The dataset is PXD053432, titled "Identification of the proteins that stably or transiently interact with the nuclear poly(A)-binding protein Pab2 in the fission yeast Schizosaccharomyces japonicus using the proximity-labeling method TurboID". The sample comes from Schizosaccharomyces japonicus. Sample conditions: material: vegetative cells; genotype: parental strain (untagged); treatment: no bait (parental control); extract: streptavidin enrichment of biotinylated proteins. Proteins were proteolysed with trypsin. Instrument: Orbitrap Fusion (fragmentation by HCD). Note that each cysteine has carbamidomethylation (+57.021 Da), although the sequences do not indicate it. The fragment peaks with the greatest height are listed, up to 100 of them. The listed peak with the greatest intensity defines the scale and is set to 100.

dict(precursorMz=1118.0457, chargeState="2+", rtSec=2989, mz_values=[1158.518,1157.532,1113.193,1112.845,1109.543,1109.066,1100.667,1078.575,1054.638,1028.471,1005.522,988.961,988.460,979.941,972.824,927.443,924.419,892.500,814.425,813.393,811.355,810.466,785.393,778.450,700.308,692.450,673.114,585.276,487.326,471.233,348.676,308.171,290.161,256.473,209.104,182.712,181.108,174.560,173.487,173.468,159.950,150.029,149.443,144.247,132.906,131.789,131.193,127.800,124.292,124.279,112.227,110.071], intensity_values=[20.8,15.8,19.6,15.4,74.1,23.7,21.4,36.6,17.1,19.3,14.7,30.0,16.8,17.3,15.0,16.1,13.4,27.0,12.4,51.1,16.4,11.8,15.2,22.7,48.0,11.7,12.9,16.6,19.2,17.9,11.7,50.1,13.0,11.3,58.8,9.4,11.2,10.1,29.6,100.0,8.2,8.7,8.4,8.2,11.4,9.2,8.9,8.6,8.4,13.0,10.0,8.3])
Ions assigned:
  110.071 imm(H)
  181.108 a2
  209.104 b2
  290.161 b3-H2O
  308.171 b3
  471.233 b4
  487.326 y4
  585.276 b5
  700.308 b6
  778.450 y6
  785.393 a7
  813.393 b7
  892.500 y7
  927.443 b8
  979.941 b16-NH3++
  988.460 b16++
  988.961 b16++ iso1
  1028.471 b9
  1078.575 y8
  1109.543 precursor-NH3++
  1157.532 b10
Peptide call: HAVYNDINTEWNYQNLLK
Certainty: near certain, 99%
Alternatives: none in contention
Formula: C101H147N27O31
Monoisotopic mass: 2234.0756 Da
Backbone bonds with an ion: 13 of 17
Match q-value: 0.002
Measured neutral mass: 2234.077 Da
Termini: one end was not made by the enzyme
Order not shown by the fragments: H1-A2, Y13-Q14, N15-L16, L17-K18